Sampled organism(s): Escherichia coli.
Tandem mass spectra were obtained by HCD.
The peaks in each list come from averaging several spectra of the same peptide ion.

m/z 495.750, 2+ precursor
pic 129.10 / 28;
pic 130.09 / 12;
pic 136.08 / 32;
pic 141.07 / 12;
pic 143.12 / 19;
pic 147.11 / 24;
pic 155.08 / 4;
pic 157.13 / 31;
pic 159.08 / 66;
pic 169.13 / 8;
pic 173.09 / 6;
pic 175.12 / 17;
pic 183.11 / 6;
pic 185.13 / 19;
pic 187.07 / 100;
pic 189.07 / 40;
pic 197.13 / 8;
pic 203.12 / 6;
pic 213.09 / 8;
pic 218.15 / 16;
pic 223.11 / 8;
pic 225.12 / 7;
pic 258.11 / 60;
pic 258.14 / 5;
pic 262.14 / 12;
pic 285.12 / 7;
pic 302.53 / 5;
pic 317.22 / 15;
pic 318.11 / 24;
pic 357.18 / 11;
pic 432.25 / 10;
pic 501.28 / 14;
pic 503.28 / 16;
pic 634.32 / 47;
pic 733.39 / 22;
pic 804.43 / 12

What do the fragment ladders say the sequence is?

At charge 2+, a precursor m/z of 495.750 gives a neutral mass of 989.485 Da.

y ladder from the C-terminus, baseline water + proton = 19.018:
y1 147.11: +128.09 = K
y2 218.15: +71.04 = A
y3 317.22: +99.07 = V
y4 432.25: +115.03 = D
y5 503.28: +71.03 = A
y6 634.32: +131.04 = M
y7 733.39: +99.07 = V
y8 804.43: +71.04 = A
Last y -> MH+ (whole peptide): 186.06 = perhaps W, or A + D, or E + G (order unknown)

b series (read from the N-terminus; start 1.007, a proton):
b ion 187.07: +186.06 = perhaps W, or A + D, or E + G (order unknown)
b ion 258.11: +71.04 = A
b ion 357.18: +99.07 = V

Reading, N- to C-terminus: [186.06 Da]AVMADVAK (unresolved stretches are given as masses).

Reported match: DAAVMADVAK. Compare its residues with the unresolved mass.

Gap 186.06 -> DA (186.064)
Calculated mass 989.485 Da; observed 989.485 Da.

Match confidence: 99%
Explained peaks:
129.10 → y1-H2O
130.09 → y1-NH3
147.11 → y1
159.08 → a2
187.07 → b2
218.15 → y2
258.11 → b3
317.22 → y3
318.11 → int. MAD
357.18 → b4
432.25 → y4
503.28 → y5
634.32 → y6
733.39 → y7
804.43 → y8